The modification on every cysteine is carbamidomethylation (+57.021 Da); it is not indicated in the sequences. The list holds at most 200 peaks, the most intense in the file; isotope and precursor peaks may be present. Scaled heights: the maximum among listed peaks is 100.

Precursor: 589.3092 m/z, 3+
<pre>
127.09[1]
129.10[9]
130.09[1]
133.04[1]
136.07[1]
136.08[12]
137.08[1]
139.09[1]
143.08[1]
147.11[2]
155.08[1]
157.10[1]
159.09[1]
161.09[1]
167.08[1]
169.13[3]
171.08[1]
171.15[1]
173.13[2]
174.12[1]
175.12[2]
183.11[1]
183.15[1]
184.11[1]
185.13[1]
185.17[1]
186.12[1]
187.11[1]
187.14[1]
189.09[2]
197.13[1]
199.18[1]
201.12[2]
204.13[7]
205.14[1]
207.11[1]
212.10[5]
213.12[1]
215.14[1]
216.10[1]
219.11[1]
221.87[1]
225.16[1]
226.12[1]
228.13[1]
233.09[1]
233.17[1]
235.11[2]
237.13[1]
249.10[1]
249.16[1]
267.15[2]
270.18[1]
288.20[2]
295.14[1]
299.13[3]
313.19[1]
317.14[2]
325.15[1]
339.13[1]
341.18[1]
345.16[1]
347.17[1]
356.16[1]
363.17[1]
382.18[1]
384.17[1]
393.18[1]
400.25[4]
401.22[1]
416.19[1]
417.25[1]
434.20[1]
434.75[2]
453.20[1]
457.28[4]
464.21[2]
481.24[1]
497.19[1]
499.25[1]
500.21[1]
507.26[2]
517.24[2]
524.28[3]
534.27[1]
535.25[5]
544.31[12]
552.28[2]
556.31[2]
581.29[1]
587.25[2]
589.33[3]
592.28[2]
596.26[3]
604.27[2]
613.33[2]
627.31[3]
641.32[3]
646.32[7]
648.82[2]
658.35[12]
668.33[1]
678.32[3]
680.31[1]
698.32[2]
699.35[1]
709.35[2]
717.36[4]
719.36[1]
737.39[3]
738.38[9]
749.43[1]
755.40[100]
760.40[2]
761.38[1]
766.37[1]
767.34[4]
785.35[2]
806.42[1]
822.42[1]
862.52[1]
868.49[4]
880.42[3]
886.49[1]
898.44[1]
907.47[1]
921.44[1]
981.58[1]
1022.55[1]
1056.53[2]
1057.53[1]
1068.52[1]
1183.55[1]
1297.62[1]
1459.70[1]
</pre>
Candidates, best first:
1. TSQFAYSLLPNSGPVGK	99%
Elemental formula: C80H124N20O25
Theoretical neutral mass: 1764.9046 Da
Mass error: +0.6 ppm
Bond coverage: 14 of 16
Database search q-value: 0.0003
Species: Nematostella vectensis
Measured neutral mass: 1764.906 Da
Labelled peaks: 147.11 [y1]; 204.13 [y2]; 400.25 [y4]; 457.28 [y5]; 544.31 [y6]; 658.35 [y7]; 755.40 [y8]; 868.49 [y9]; 434.75 [y9++]; 981.58 [y10]; 189.09 [b2]; 317.14 [b3]; 464.21 [b4]; 535.25 [b5]; 698.32 [b6]; 785.35 [b7]; 898.44 [b8]; 129.10 [y1-H2O]; 130.09 [y1-NH3]; 186.12 [y2-H2O]; 187.11 [y2-NH3]; 641.32 [y7-NH3]; 737.39 [y8-H2O]; 738.38 [y8-NH3]; 171.08 [b2-H2O]; 299.13 [b3-H2O]; 517.24 [b5-H2O]; 680.31 [b6-H2O]; 767.34 [b7-H2O]; 880.42 [b8-H2O]; 161.09 [a2]; 507.26 [a5]; 127.09 [GP-CO internal]; 155.08 [GP internal]; 157.10 [VG internal]; 169.13 [PV-CO internal]; 173.13 [SL-CO internal]; 183.11 [SL-H2O internal]; 184.11 [PN-CO internal]; 197.13 [PV internal]; 201.12 [SL internal]; 207.11 [AY-CO internal]; 212.10 [PN internal]; 216.10 [SQ internal]; 219.11 [FA internal]; 235.11 [AY internal]; 341.18 [SGPV internal]; 345.16 [SQF-H2O internal]; 347.17 [QFA internal]; 356.16 [PNSG internal]; 363.17 [SQF internal]; 382.18 [FAY internal]; 434.20 [SQFA internal]; 552.28 [PNSGPV internal]; 136.08 [imm(Y)]; 137.08 [imm(Y) iso1]; 205.14 [y2 iso1]

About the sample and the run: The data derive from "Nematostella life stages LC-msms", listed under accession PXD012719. The sample is from Nematostella vectensis. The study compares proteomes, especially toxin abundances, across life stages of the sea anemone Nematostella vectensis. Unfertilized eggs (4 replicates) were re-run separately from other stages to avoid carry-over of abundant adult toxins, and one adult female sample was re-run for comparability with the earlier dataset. The proteins underwent trypsin digestion. The spectra were recorded on Q Exactive. Peaks come from MaxQuant's processed lists, in which most multiply charged fragments are given as 1+.